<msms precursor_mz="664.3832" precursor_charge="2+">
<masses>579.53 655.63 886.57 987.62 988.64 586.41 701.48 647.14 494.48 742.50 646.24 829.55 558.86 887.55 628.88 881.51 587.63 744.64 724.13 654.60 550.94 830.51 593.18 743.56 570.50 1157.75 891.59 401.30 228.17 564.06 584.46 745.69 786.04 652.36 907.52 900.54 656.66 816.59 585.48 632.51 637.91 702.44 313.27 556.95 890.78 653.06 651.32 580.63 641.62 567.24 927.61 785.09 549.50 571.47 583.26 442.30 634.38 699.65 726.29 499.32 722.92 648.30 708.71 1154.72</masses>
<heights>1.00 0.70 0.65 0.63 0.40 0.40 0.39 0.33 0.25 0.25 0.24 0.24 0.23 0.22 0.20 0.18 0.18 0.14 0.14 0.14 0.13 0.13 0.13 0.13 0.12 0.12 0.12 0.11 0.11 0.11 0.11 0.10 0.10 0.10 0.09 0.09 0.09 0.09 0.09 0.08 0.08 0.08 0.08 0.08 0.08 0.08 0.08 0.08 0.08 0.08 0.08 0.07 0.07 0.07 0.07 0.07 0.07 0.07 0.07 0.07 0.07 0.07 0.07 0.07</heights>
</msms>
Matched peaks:
- 401.30: y3 +LLR
- 586.41: y5 +GQ
- 701.48: y6 +D
- 829.55: y7 +K
- 886.57: y8 +G
- 987.62: y9 +T
- 494.48: y9²⁺
- 550.94: y10²⁺ +L
- 1157.75: y11 +G
- 579.53: y11²⁺
- 628.88: y12²⁺ +V
- 228.17: b3 +AVG
- 442.30: b5 +LT
- 499.32: b6 +G
- 742.50: b8 +KD
- 927.61: b10 +GQ
- 313.27: a4
- 655.63: parent-H2O²⁺
- 702.44: y6 13C
- 743.56: b8 13C
- 830.51: y7 13C
- 887.55: y8 13C
- 988.64: y9 13C
Candidates, best first:
1. AVGLTGKDGQLLR, probability 0.99
Modified residues: none
Theoretical neutral mass: 1326.7619 Da
Error: -7.6 ppm
Matched intensity: 60%
Bond coverage: 9 of 12
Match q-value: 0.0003
Protein: acetylglutamate kinase (CHLRE_01g015000v5, A8HPI1)
Location: 175-187
Protein's organism: Chlamydomonas reinhardtii
Observed mass: 1326.752 Da
Order not fixed by the main ion series: G9-Q10, L11-R13

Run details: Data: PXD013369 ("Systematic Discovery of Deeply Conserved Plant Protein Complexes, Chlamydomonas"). Sample origin: Chlamydomonas reinhardtii. Recorded for this sample: run type: fraction series; strain: UTEX 2337 (cell wall-less); material: whole cells; extract: nuclear extract (CelLytic PN kit); method: size exclusion fractionation (BioSep-SEC-s4000), Orbitrap Fusion; fraction: 34. The protein sample was treated with trypsin for digestion. MS2 resolution: low (0.5 m/z tolerance).